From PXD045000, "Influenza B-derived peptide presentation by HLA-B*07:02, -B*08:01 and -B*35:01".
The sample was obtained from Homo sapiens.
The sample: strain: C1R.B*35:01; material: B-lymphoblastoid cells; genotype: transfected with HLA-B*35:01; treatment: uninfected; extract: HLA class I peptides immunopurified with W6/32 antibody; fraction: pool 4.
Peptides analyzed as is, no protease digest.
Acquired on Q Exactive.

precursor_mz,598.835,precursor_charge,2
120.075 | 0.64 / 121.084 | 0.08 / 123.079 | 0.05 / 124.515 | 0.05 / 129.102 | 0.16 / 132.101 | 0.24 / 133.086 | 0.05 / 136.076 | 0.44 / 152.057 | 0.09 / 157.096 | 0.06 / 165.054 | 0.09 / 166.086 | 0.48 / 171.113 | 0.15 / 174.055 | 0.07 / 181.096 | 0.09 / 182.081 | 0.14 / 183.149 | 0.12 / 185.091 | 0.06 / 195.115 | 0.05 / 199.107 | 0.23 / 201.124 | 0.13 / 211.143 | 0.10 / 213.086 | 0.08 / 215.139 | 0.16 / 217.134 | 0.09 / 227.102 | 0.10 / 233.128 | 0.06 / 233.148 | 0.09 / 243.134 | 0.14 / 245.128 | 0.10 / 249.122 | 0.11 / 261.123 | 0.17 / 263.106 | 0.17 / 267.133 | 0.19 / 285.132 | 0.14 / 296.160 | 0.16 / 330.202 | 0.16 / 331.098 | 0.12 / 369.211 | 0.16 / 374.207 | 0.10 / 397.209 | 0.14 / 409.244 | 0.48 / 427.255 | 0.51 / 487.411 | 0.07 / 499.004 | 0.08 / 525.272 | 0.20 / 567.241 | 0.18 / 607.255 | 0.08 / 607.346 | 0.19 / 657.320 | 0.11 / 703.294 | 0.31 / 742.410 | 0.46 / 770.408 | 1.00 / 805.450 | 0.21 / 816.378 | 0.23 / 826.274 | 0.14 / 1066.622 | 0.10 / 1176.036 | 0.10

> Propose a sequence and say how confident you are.
YPLPEGLPPTL (0.99)

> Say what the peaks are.
132.101 y1, 136.076 imm Y, 215.139 y2-H2O, 233.128 a2, 233.148 y2, 261.123 b2, 296.160 internal-PPT, 330.202 y3, 374.207 b3, 397.209 internal-LPEG, 409.244 y4-H2O, 427.255 y4, 607.346 internal-PLPEGL, 657.320 b6, 742.410 a7, 770.408 b7, 805.450 y8-H2O